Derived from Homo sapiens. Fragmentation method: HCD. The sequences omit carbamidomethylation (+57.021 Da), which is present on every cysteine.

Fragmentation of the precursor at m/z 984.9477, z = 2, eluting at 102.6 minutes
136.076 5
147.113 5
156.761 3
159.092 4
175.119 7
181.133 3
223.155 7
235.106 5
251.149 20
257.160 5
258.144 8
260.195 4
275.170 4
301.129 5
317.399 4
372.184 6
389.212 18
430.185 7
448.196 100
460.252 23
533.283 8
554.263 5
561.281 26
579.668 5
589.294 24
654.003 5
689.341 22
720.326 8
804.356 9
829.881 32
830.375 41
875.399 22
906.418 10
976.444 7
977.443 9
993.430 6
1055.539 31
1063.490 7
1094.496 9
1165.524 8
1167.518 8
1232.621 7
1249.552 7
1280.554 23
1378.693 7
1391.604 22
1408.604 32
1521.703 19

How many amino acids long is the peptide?
Residue count: 16.

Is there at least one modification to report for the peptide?
No, none to report.

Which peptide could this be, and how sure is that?
FYHLQDATSWMEANQK
Assignment confidence: 0.99

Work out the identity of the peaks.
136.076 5 imm. Y
147.113 5 y1
156.761 3 ?
159.092 4 imm. W
175.119 7 ?
181.133 3 ?
223.155 7 internal-HL-CO
235.106 5 ?
251.149 20 internal-HL
257.160 5 y2-H2O
258.144 8 y2-NH3
260.195 4 ?
275.170 4 y2
301.129 5 internal-YH
317.399 4 ?
372.184 6 y3-NH3
389.212 18 y3
430.185 7 b3-H2O
448.196 100 b3
460.252 23 y4
533.283 8 a4
554.263 5 ?
561.281 26 b4
579.668 5 ?
589.294 24 y5
654.003 5 ?
689.341 22 b5
720.326 8 y6
804.356 9 b6
829.881 32 y14²⁺
830.375 41 ?
875.399 22 b7
906.418 10 y7
976.444 7 b8
977.443 9 ?
993.430 6 y8
1055.539 31 ?
1063.490 7 b9
1094.496 9 y9
1165.524 8 y10
1167.518 8 ?
1232.621 7 ?
1249.552 7 b10
1280.554 23 y11
1378.693 7 ?
1391.604 22 y12-NH3
1408.604 32 y12
1521.703 19 y13

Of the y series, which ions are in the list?
y1, y2, y3, y4, y5, y6, y7, y8, y9, y10, y11, y12, y13 and y14.

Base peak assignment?
The signal at m/z 448.196 is annotated b3: the first 3 residues (FYH), charge 1+.